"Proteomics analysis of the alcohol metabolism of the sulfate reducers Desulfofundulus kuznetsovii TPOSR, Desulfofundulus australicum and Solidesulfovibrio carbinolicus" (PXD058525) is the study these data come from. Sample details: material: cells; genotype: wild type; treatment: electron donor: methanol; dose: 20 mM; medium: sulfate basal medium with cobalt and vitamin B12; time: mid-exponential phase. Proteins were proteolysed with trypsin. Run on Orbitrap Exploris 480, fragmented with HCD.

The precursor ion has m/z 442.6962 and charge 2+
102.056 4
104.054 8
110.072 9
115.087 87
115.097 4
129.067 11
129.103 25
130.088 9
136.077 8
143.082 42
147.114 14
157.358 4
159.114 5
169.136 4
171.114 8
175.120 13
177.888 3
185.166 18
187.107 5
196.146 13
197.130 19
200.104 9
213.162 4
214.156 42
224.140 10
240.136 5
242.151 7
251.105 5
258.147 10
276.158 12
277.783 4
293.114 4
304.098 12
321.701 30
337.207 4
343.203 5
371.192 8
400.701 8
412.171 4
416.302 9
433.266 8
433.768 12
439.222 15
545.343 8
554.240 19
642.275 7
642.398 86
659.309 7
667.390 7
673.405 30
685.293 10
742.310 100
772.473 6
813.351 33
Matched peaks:
147.114 → y_1
276.158 → y_2
439.222 → y_3
554.240 → y_4
685.293 → y_5
742.310 → y_6
813.351 → y_7
143.082 → b_2
200.104 → b_3
129.103 → y_1-H2O
130.088 → y_1-NH3
258.147 → y_2-H2O
115.087 → a_2
129.067 → internal AG
293.114 → internal YE
304.098 → internal GMD
102.056 → Imm-E
104.054 → Imm-M
136.077 → Imm-Y
Potential peptides:
1) AAGMDYEK, probability 99%
Modified residues: none
Theoretical neutral mass: 883.3746 Da
Mass error: +3.7 ppm
Cleavages seen: 7 of 7
Protein match: Serine hydrolase (C3Y92_13620, A0A4P6HN78)
Residues: 201-208
Residues whose order the peaks leave open: none